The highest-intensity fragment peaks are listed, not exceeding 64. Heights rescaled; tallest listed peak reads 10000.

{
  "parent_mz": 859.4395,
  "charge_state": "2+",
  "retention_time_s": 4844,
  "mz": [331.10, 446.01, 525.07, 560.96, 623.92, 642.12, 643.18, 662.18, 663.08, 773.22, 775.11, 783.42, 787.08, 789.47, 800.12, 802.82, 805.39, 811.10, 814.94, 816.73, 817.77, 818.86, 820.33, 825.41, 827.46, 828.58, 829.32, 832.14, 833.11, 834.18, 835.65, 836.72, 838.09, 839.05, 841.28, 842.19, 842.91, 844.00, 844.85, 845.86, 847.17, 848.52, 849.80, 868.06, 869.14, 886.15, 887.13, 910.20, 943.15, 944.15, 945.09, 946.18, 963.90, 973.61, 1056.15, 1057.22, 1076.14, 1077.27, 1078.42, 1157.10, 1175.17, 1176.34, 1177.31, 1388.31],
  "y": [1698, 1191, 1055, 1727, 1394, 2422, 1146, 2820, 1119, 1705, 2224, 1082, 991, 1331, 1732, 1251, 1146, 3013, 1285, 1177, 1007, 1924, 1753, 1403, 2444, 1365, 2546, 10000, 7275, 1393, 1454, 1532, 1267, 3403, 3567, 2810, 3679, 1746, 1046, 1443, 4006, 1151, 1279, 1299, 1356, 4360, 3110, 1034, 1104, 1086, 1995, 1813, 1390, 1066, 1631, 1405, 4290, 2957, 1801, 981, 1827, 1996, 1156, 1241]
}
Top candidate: DGLSGLVMLGLTDDPSK
Certainty: 99%
Lower-ranked matches: none
PTMs: none
Formula: C73H124N18O27S
Monoisotopic mass: 1716.8604 Da
Fragment ions: y(8) = 832.14, b(9) = 886.15, y(10) = 1076.14, b(9) iso1 = 887.13, y(10) iso1 = 1077.27, y(6) = 662.18, b(7) = 642.12, y(7) = 775.11, y(9) = 945.09, y(11) = 1175.17, y(5) = 560.96, b(8) or y(15)(2+) = 773.22, y(3) = 331.10, b(11) = 1056.15, b(9)-18 = 868.06, y(4) = 446.01, b(7) iso1 = 643.18, y(6) iso1 = 663.08, b(10) = 943.15, b(6)-18 = 525.07

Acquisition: Cleavage enzyme: trypsin. Fragmentation | CID. Expect fragment mass errors of up to 0.5 m/z.